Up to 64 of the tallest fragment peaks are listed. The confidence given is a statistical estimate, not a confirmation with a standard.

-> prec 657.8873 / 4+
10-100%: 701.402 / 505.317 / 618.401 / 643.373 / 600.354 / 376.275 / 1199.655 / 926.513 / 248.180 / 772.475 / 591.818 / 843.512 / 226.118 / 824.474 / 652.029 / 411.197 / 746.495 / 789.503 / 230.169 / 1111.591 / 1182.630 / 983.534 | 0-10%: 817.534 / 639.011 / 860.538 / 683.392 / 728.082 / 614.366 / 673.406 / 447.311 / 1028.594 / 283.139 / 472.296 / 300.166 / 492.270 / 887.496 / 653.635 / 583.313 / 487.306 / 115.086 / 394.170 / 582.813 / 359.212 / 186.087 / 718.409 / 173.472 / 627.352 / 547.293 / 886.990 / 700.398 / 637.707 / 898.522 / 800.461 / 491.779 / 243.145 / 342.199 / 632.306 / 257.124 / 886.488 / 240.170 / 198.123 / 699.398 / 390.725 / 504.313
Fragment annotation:
- y1, 376.28
- y2, 447.31
- y4, 699.40
- b1, 359.21
- b13^3, 728.08
- precursor-17^4, 653.64
- cleaved tag, 230.17
First choice: (tmt)-ETK(tmt)EELAALK(tmt)EHDAK(tmt)
Certainty: 90%
Alternative assignments: none found
Modifications: a TMT 6/10/11-plex tag on the N-terminus, a TMT 6/10/11-plex tag on K3, a TMT 6/10/11-plex tag on K10 and a TMT 6/10/11-plex tag on K15
Formula: C105[13C]16H202N24[15N]4O35
Monoisotopic mass: 2627.5306 Da
Protein: Kinesin-like protein (CTHT_0034320, G0S663)
Protein positions: 470-484
Residues the ladder does not order: T2-E11, H12-D13

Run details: This sample is of Thermochaetoides thermophila origin. Conditions of this sample: strain: CGMCC 3.17990; material: mycelium; medium: CCM medium; time: 3 days growth; temperature: 30, 50 and 55 °C mixed in one TMT set; fraction: 14. The protein sample was treated with trypsin for digestion. Acquired on Q Exactive Plus with HCD.